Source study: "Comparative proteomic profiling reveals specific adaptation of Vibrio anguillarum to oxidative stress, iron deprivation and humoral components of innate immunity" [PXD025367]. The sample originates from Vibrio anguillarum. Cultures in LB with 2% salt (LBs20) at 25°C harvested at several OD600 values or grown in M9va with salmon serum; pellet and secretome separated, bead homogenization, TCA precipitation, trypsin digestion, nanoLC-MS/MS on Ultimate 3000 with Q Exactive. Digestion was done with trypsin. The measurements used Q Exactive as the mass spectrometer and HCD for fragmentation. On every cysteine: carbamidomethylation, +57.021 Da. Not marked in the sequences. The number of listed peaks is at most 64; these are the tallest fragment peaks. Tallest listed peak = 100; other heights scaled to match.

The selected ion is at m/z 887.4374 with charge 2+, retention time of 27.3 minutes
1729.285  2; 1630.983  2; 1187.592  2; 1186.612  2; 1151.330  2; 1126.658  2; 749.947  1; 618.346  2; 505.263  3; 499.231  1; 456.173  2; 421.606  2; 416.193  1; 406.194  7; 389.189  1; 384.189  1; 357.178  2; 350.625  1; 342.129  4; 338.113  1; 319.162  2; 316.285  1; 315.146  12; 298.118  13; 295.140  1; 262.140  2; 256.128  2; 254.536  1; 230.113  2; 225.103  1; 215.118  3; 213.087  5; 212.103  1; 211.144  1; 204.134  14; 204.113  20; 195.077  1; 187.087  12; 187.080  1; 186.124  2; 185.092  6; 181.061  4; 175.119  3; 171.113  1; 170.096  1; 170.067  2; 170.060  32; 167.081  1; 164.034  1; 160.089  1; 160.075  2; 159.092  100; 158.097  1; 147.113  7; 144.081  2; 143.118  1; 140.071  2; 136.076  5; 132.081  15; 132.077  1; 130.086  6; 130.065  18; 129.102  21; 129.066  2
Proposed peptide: WQTTAPDENLLVSDGK (99%)
Calculated monoisotopic mass: 1772.8581 Da | Precursor error: +1.2 ppm | From protein: Outer-membrane lipoprotein carrier protein (lolA, A0AAW4B9J8) | Location: 67-82 | Protein's organism: Vibrio anguillarum | Residues the ladder does not order: W1-Q2, T4-L10
Assigned peaks: y1-H2O+ at 129.102; y1-NH3+ at 130.086; y1+ at 147.113; immonium W at 159.092; internal PD-CO at 185.092; y2-H2O+ at 186.124; y2+ at 204.134; internal QT-H2O at 212.103; internal PD at 213.087; internal QT at 230.113; b2-NH3+ at 298.118; b2+ at 315.146; y3+ at 319.162; internal PDE at 342.129; internal ENL at 357.178; y4+ at 406.194; b3+ at 416.193; internal PDEN at 456.173; b4-H2O+ at 499.231; y5+ at 505.263; y6+ at 618.346